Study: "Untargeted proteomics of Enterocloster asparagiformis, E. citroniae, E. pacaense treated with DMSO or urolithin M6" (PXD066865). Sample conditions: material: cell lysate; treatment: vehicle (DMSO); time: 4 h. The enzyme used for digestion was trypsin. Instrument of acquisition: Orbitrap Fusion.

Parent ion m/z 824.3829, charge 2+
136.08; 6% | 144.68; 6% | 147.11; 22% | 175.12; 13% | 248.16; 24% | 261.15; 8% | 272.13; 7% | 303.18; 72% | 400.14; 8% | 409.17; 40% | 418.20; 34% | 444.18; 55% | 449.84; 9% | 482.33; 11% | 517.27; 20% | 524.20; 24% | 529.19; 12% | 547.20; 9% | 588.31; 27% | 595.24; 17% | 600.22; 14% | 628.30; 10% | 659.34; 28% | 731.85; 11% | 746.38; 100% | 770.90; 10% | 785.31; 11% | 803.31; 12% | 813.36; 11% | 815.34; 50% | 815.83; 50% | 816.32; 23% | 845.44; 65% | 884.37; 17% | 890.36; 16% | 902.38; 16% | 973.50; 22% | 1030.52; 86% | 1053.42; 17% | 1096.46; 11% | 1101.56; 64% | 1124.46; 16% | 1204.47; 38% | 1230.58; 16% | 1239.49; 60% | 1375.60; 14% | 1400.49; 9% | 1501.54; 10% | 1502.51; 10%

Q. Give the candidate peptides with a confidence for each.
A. TGN(deam)GSEAGQVSAAVDQR (0.95)

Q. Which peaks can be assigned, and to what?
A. y(1) = 175.12; y(2) = 303.18; b(5)-H2O = 400.14; y(3) = 418.20; y(4) = 517.27; b(6) = 547.20; y(5) = 588.31; b(7)-H2O = 600.22; y(6) = 659.34; y(7) = 746.38; b(9) = 803.31; y(8) = 845.44; b(10)-H2O = 884.37; b(10) = 902.38; y(9) = 973.50; y(10) = 1030.52; y(11) = 1101.56

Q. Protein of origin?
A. PTS system, glucose-like IIB component (CLOSTASPAR_03144, C0D1K6, [Clostridium] asparagiforme), residues 328 to 344.